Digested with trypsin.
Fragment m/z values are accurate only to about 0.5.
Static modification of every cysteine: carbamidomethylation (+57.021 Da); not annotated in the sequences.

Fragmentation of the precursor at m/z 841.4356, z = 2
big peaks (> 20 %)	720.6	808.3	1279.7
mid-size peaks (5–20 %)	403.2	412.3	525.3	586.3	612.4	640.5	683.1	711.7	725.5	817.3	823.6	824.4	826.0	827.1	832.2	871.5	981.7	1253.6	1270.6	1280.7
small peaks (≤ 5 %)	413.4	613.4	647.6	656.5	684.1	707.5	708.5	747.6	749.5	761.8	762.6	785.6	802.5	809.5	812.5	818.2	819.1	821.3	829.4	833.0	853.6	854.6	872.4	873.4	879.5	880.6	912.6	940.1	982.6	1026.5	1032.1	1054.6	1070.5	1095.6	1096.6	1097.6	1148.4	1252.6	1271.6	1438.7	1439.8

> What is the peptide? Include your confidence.
LECPSNQQLSLPAPK 0.99

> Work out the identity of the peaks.
720.6 is y13 2+, 1279.7 is y12, 412.3 is y4, 640.5 is y12 2+, 1280.7 is y12 isotope, 1270.6 is b11, 612.4 is y6, 403.2 is b3, 832.2 is prec-H2O 2+, 711.7 is y13-H2O 2+, 525.3 is y5, 981.7 is y9, 1253.6 is b11-NH3, 725.5 is y7, 1070.5 is b9, 1271.6 is b11 isotope, 1438.7 is b13, 707.5 is y7-H2O, 853.6 is y8, 1252.6 is b11-H2O, 829.4 is b7, 613.4 is y6 isotope, 413.4 is y4 isotope, 982.6 is y9 isotope, 1095.6 is y10

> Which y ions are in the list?
y4, y5, y6, y7, y8, y9, y10, y12 and y13.

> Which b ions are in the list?
b3, b7, b9, b11 and b13.

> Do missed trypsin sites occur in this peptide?
No missed sites.

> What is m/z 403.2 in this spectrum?
m/z 403.2 is identified as b3, representing the first 3 residues (LEC), charge 1+.